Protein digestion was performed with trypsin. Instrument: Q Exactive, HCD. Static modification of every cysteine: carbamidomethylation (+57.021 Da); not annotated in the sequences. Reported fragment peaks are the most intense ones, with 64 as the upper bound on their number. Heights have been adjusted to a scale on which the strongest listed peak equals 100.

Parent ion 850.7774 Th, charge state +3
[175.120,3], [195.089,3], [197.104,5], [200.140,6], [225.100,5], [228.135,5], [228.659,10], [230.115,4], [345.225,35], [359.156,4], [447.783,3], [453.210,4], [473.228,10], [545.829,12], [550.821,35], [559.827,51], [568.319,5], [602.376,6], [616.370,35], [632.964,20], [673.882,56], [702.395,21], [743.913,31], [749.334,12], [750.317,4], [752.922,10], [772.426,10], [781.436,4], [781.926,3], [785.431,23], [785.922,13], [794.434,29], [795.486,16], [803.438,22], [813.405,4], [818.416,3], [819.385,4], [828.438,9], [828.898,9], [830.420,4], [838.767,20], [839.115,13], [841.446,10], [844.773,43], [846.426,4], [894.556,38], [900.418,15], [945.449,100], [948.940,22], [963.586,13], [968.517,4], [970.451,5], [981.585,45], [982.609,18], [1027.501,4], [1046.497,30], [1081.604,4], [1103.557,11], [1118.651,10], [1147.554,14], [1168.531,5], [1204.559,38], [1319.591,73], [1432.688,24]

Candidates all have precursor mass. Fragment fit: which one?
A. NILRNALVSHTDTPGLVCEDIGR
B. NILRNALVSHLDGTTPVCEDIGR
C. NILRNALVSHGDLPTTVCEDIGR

Option B: NILRNALVSHLDGTTPVCEDIGR.

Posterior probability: 0.99
Ions assigned: {"y8": 945.449, "y12": 1319.591, "b12++": 673.882, "b10++": 559.827, "b9": 981.585, "prec-H2O+++": 844.773, "b8": 894.556, "y11": 1204.559, "y3": 345.225, "b11++": 616.370, "b10-H2O++": 550.821, "b14-H2O++": 743.913, "y9": 1046.497, "b15-H2O++": 794.434, "y13": 1432.688, "b15++": 803.438, "b13++": 702.395, "b7": 795.486, "y10": 1147.554, "b9-H2O": 963.586, "y6": 749.334, "b20++": 1103.557, "b14++": 752.922, "b10": 1118.651, "y8++": 473.228, "y15++": 828.898, "a2": 200.140, "int. SH-CO": 197.104, "int. SH": 225.100, "b2": 228.135, "y19++": 1027.501, "int. SHLD": 453.210, "y1": 175.120, "b8++": 447.783}